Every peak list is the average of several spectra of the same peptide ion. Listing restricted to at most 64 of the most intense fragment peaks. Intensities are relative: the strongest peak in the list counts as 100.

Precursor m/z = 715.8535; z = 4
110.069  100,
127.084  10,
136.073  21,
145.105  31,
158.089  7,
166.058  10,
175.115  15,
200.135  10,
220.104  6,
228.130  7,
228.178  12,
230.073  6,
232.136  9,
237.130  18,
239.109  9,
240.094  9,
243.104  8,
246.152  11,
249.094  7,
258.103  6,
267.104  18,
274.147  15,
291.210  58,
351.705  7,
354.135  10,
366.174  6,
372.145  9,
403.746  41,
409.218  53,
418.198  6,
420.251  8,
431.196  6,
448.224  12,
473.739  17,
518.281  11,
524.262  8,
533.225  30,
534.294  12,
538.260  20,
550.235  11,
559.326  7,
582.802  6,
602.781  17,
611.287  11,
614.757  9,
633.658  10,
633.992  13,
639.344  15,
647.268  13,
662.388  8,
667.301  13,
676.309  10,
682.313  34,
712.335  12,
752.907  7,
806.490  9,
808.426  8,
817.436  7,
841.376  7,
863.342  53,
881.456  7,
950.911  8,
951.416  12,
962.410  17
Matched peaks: 291.210 is y1, 420.251 is y2, 534.294 is y3, 806.490 is y4, 403.746 is y4 2+, 518.281 is y6 2+, 582.802 is y7 2+, 639.344 is y8 2+, 752.907 is y10 2+, 881.456 is y12 2+, 633.658 is y13 3+, 274.147 is b1, 418.198 is b3, 533.225 is b4, 647.268 is b5, 863.342 is b7, 962.410 is b8, 550.235 is b9 2+, 614.757 is b10 2+, 808.426 is y11-NH3 2+, 246.152 is a1, 200.135 is int. NI-CO, 228.130 is int. NI, 230.073 is int. DN, 237.130 is int. VH, 239.109 is int. HE-CO, 240.094 is int. EQ-H2O, 243.104 is int. QN, 249.094 is int. HE-H2O, 258.103 is int. EQ, 267.104 is int. HE, 354.135 is int. EQN-H2O, 366.174 is int. VHE, 372.145 is int. EQN, 110.069 is imm. H, 145.105 is cleaved tag, 633.992 is y13 3+ 13C
Likeliest peptide: [iTRAQ4plex]-EGSDNTDVHEQNILENDK[iTRAQ4plex]NEK[iTRAQ4plex]
Estimated confidence: 99%
Elemental formula: C109[13C]9H190N33[15N]3O46 | Calculated mass: 2859.3848 Da | Intensity explained: 64% | Bond coverage: 16 of 20 | Stretches of unproven order: G2-S3, T6-D7, N12-I13, N16-D17

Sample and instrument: Source species: Plasmodium falciparum. Acquired with HCD fragmentation.